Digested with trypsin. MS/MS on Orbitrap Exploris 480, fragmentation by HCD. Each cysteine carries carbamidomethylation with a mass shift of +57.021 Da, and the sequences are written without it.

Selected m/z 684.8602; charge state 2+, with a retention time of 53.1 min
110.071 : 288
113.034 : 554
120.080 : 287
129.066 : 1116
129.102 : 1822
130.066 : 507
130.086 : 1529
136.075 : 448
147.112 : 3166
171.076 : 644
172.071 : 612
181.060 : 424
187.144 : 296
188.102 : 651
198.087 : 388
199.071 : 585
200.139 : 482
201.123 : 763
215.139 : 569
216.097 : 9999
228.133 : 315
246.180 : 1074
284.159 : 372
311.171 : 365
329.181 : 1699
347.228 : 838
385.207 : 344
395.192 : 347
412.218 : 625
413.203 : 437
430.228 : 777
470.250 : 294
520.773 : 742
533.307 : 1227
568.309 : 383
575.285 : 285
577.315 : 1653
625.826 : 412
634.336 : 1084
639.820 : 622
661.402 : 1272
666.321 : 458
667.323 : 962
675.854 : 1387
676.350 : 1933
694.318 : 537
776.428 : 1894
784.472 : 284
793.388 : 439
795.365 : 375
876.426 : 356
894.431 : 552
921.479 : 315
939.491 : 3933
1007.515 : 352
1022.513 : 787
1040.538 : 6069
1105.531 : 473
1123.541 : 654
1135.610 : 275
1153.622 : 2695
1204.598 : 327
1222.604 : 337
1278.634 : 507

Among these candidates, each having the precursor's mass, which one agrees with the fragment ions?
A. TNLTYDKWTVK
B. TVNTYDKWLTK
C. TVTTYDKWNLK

Answer A: TNLTYDKWTVK. Count of matched b and y ions: 18 for A, 4 for B and 4 for C.

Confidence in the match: secure
Interpreted peaks: b2 (216.10) | y8 (1040.54) | y7 (939.49) | y1 (147.11) | y9 (1153.62) | precursor-NH3++ (676.35) | y6 (776.43) | y1-H2O (129.10) | b3 (329.18) | y9++ (577.32) | y1-NH3 (130.09) | precursor-H2O++ (675.85) | y5 (661.40) | y4 (533.31) | y10++ (634.34) | y2 (246.18) | y3 (347.23) | b4 (430.23) | int(TV) (201.12) | y8++ (520.77) | b9 (1123.54) | a2 (188.10) | b4-H2O (412.22) | b2-NH3 (199.07) | int(LT) (215.14) | int(NL-CO) (200.14) | b9-H2O (1105.53) | imm Y (136.08) | b4-NH3 (413.20) | y10-NH3++ (625.83) | b2-H2O (198.09) | y9-H2O++ (568.31) | b3-H2O (311.17) | b10 (1222.60) | b10-H2O (1204.60) | int(NL) (228.13) | y7-H2O (921.48) | int(LT-CO) (187.14) | y7++ (470.25) | b5-H2O (575.29) | y9-H2O (1135.61)